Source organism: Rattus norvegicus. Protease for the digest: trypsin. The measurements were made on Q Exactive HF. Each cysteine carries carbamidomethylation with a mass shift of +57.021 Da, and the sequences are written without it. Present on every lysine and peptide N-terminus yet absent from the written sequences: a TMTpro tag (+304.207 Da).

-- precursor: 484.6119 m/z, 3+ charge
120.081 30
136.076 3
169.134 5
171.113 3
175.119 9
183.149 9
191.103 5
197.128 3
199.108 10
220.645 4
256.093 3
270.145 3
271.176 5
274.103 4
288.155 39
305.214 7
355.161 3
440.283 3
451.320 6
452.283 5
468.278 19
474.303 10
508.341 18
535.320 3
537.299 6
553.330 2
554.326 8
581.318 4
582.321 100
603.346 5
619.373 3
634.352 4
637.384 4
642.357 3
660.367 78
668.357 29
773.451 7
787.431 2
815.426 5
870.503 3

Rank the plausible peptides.
YNPIGESVLR
Probability: 99%

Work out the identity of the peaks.
y1 (175.12) | y4 (474.30) | y5 (603.35) | y6 (660.37) | y7 (773.45) | y8 (870.50) | b1 (468.28) | b2 (582.32) | y2-17 (271.18) | y6-18 (642.36) | a1 (440.28) | a2 (554.33) | internal-IG (171.11) | internal-GES-18 (256.09) | internal-GES (274.10) | immonium Y (136.08) | tag ion (305.21)

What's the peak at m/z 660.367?
Ion: y6. m/z: 660.367. Corresponds to the last 6 residues (GESVLR), charge 1+.

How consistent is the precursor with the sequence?
The calculated m/z is 484.6108, so the error is +2.3 ppm.

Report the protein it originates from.
AMP deaminase 2 (Ampd2, Q02356), residues 440 to 449.